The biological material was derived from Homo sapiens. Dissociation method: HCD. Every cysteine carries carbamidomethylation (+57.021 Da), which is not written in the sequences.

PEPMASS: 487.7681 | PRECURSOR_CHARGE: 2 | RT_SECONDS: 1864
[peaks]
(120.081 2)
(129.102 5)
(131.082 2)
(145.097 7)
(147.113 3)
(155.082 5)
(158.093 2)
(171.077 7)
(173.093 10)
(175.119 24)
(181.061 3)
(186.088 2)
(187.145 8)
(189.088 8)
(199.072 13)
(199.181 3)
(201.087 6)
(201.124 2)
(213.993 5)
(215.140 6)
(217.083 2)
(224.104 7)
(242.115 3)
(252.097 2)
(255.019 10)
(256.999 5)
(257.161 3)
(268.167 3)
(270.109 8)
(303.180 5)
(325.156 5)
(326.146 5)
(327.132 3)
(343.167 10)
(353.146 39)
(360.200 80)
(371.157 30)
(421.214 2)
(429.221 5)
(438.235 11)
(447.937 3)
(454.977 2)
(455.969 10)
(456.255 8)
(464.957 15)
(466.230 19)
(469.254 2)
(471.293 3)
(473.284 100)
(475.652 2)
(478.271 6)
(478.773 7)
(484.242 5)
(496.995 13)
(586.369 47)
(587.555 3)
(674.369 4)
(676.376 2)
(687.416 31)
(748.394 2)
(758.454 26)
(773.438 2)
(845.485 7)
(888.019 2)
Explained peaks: 175.119 -> y1 +R; 303.180 -> y2 +Q; 360.200 -> y3 +G; 473.284 -> y4 +L; 586.369 -> y5 +L; 687.416 -> y6 +T; 758.454 -> y7 +A; 845.485 -> y8 +S; 217.083 -> b2 +Q(deam)S; 158.093 -> y1-17; 456.255 -> y4-17; 199.072 -> b2-18; 270.109 -> b3-18; 371.157 -> b4-18; 484.242 -> b5-18; 189.088 -> a2; 145.097 -> int. AT-28; 155.082 -> int. AT-18; 173.093 -> int. AT; 186.088 -> int. GQ; 187.145 -> int. TL-28; 215.140 -> int. TL
Possible identities:
* Q(deam)SATLLGQR (confidence 99%)
Calculated mass: 973.5193 Da
Precursor error: +2.4 ppm
Share of listed intensity explained: 64%
Backbone bonds with an ion: 8 of 8
Protein match: T-complex protein 10A homolog 1 (TCP10L, Q8TDR4)
Observed mass: 973.522 Da